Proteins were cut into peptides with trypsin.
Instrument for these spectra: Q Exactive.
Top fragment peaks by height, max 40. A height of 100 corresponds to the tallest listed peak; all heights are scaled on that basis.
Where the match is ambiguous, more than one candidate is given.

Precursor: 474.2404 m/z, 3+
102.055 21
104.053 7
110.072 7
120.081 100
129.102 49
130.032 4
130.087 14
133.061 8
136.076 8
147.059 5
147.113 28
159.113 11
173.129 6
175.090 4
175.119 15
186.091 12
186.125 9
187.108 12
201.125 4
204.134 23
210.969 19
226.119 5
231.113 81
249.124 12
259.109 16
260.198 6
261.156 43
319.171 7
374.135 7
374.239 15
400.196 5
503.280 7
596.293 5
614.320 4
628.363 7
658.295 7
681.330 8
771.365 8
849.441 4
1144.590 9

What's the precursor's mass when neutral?
Using (m/z − 1.00728) × 3, the mass is 1419.699 Da.

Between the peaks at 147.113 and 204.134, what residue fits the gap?
For a gap of 57.021, the match is glycine (G), with residue mass 57.021.

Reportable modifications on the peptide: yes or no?
None.

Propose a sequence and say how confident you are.
EFDQRLEELGGK
ID confidence: firm

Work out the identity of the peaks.
147.113 y1 +K | 204.134 y2 +G | 261.156 y3 +G | 374.239 y4 +L | 503.280 y5 +E | 1144.590 y10 | 129.102 y1-H2O | 130.087 y1-NH3 | 186.125 y2-H2O | 187.108 y2-NH3 | 614.320 y6-H2O | 259.109 b2-H2O | 374.135 b3-H2O | 658.295 b5-H2O | 102.055 a1 | 249.124 a2 | 400.196 int. DQR | 120.081 immonium F

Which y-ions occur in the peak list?
y1, y2, y3, y4, y5 and y10.